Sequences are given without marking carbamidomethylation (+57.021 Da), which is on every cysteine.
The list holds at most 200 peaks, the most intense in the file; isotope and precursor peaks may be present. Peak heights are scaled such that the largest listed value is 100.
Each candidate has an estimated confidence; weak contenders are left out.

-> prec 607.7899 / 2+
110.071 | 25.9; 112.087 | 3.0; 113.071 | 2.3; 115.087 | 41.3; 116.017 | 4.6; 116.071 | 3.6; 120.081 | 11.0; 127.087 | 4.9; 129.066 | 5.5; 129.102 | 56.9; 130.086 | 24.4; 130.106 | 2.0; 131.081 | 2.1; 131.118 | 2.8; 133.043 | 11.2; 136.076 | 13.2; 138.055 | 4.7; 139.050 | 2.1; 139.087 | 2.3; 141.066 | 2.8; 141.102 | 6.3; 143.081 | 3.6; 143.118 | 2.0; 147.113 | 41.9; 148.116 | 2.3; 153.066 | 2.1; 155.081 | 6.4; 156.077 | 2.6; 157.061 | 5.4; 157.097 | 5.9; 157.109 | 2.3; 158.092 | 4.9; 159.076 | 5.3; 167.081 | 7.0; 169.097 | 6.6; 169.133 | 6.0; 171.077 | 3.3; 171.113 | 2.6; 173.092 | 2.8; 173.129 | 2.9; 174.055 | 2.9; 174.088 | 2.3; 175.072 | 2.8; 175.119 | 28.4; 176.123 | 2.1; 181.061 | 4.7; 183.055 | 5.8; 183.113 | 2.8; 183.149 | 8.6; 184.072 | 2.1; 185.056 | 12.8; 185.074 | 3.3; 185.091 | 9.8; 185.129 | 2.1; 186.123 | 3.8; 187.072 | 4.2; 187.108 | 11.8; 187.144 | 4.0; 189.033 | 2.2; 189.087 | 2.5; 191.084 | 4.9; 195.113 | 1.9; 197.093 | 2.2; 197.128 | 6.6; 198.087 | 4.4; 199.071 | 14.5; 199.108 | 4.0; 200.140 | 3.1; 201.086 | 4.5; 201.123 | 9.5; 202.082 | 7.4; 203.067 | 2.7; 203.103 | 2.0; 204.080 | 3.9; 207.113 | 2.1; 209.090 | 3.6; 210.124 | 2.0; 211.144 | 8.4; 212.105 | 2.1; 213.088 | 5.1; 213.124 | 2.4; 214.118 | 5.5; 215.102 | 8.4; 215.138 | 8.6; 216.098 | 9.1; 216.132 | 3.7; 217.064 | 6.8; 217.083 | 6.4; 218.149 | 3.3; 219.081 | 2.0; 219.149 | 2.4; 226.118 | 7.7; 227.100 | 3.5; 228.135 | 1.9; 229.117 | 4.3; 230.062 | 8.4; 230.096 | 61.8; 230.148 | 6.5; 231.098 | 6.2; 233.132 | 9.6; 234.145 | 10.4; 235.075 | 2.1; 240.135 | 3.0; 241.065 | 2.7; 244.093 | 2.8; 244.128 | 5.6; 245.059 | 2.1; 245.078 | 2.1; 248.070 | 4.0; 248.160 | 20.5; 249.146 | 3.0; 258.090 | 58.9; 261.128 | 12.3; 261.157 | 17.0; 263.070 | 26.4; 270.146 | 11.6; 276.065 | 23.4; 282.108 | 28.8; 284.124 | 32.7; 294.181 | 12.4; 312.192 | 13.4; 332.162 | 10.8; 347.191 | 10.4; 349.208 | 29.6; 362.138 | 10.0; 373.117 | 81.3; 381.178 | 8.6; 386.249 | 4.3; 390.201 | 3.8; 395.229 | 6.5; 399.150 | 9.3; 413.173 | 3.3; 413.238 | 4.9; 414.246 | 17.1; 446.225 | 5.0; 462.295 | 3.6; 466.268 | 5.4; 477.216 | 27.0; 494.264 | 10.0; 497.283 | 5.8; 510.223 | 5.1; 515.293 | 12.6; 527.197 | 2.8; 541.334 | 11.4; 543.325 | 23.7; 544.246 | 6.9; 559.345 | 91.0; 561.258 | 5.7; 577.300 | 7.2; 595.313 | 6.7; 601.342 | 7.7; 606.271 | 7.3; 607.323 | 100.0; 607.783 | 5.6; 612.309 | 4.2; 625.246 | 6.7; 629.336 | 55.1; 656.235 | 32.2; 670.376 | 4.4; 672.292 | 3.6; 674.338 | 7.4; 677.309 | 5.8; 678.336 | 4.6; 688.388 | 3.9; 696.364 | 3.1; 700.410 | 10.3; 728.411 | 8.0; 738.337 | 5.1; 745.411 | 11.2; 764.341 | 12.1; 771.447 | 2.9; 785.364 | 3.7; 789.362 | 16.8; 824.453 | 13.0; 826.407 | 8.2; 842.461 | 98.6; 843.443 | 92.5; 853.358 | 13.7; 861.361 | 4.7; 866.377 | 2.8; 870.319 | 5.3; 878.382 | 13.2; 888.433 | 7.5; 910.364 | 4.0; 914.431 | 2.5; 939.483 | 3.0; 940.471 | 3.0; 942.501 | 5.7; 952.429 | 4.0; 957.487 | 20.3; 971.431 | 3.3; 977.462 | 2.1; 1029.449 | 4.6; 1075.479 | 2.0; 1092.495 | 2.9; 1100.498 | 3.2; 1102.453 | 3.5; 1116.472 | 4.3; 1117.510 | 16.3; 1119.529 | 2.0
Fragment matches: 147.113: y1, 248.160: y2, 349.208: y3, 462.295: y4, 559.345: y5, 688.388: y6, 745.411: y7, 842.461: y8, 957.487: y9, 1117.510: y10, 258.090: b2, 373.117: b3, 527.197: b5, 656.235: b6, 866.377: b8, 129.102: y1-H2O, 130.086: y1-NH3, 230.148: y2-H2O, 541.334: y5-H2O, 670.376: y6-H2O, 824.453: y8-H2O, 939.483: y9-H2O, 1100.498: y10-NH3, 230.096: a2, 284.124: int(PGE), 294.181: int(PLT-H2O), 312.192: int(PLT), 381.178: int(PGEP), 399.150: int(DPGE), 413.238: int(PLTT), 494.264: int(PGEPL), 133.043: imm. C(cam), 130.106: y1-H2O M+1, 148.116: y1 M+1, 231.098: a2 M+1
What it could be:
1) PCDPGEPLTTK | 99%
Elemental formula: C51H83N13O19S
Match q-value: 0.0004
Order not shown by the fragments: none

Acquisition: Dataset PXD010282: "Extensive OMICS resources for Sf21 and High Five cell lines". Species listed for the study: Spodoptera frugiperda and Trichoplusia ni. Experimental condition: strain: Sf21; material: cells; extract: tryptic peptides, high pH reversed-phase prefractionated; method: MaxQuant Andromeda peak list, HCD FTMS. The digesting enzyme was trypsin. Processing: isotope clusters collapsed and converted to charge 1; other peaks left as measured.